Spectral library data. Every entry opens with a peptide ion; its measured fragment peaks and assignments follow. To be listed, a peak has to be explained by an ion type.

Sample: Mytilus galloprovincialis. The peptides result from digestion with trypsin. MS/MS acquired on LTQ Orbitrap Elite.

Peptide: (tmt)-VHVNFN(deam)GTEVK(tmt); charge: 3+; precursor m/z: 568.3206
(102.054,1.5) <immonium E>
(110.071,11.7) <immonium H>
(120.080,15.6) <immonium F>
(203.102,1.8) <internal TE-CO>
(209.140,2.6) <internal HV-CO>
(214.118,2.7) <internal VN>
(230.170,36.8) <tag ion>
(231.097,1.9) <internal TE>
(234.123,6.4) <internal NF-CO>
(237.134,2.2) <internal HV>
(262.118,1.8) <internal NF>
(263.102,2.1) <internal FN(deam)>
(283.187,2.6) <b3^2+>
(301.243,15.3) <a1>
(329.238,43.0) <b1>
(351.177,1.5) <internal HVN>
(376.275,32.0) <y1>
(377.143,1.6) <internal NFN(deam)>
(413.741,1.4) <b5^2+>
(438.301,14.2) <a2>
(466.296,100.0) <b2>
(475.343,26.0) <y2>
(537.369,3.6) <a3>
(565.363,14.4) <b3>
(586.374,3.3) <y3-H2O>
(604.384,15.6) <y3>
(651.411,4.4) <a4>
(679.407,24.3) <b4>
(705.433,4.6) <y4>
(744.443,2.2) <y5-H2O>
(762.453,13.6) <y5>
(877.481,5.5) <y6>
(941.500,2.0) <b6>
Chance of being right: 99%

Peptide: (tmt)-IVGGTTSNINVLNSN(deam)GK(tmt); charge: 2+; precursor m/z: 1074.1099
(186.124,2.4) <internal NV-CO>
(202.083,2.0) <internal SN>
(214.119,2.7) <internal NV>
(228.135,4.5) <internal NI>
(230.170,100.0) <tag ion>
(297.156,2.0) <internal SNI-H2O>
(315.167,1.9) <internal SNI>
(315.260,38.0) <a1>
(342.178,2.0) <internal NIN>
(343.254,42.9) <b1>
(376.276,8.6) <y1>
(414.328,6.0) <a2>
(433.298,84.5) <y2>
(442.323,21.7) <b2>
(499.345,9.3) <b3>
(531.297,2.3) <y3-NH3>
(548.325,15.4) <y3>
(556.366,9.1) <b4>
(629.419,5.2) <a5>
(635.357,15.5) <y4>
(639.400,1.8) <b5-H2O>
(657.415,11.2) <b5>
(730.467,2.5) <a6>
(732.375,2.0) <y5-NH3>
(740.448,1.9) <b6-H2O>
(749.399,13.9) <y5>
(758.462,10.2) <b6>
(817.496,2.2) <a7>
(827.478,3.8) <b7-H2O>
(845.495,10.0) <b7>
(862.480,14.2) <y6>
(931.542,7.4) <a8>
(941.526,4.7) <b8-H2O>
(959.536,38.0) <b8>
(1158.661,3.1) <a10>
(1169.634,2.2) <b10-NH3>
(1186.665,18.6) <b10>
(1285.727,4.4) <b11>
Chance of being right: 99%

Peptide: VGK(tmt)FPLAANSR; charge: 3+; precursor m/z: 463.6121
(120.081,49.1) <immonium F>
(157.097,10.4) <b2>
(175.119,11.2) <y1>
(230.170,100.0) <tag ion>
(245.125,4.3) <y2-NH3>
(282.182,8.0) <internal PLA>
(331.218,4.3) <b4^2+>
(359.167,5.2) <y3-NH3>
(376.194,3.1) <y3>
(447.230,11.7) <y4>
(486.360,22.2) <a3>
(501.239,3.9) <y5-NH3>
(514.355,49.5) <b3>
(518.268,39.4) <y5>
(562.354,9.5) <internal GK(tmt)F>
(631.352,30.3) <y6>
(633.429,17.4) <a4>
(661.422,9.1) <b4>
(728.405,42.5) <y7>
Chance of being right: 99%

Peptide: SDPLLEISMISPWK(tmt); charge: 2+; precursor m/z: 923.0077
(159.091,7.9) <immonium W>
(203.066,8.5) <b2>
(230.170,37.7) <tag ion>
(300.119,56.9) <b3>
(324.229,21.8) <internal PLL>
(376.276,65.6) <y1>
(385.207,13.2) <a4>
(413.202,16.9) <b4>
(453.272,19.9) <internal PLLE>
(526.286,16.9) <b5>
(562.354,14.9) <y2>
(655.335,10.6) <b6>
(659.407,100.0) <y3>
(746.438,72.0) <y4>
(1414.797,8.9) <y10-H2O>
Chance of being right: 99%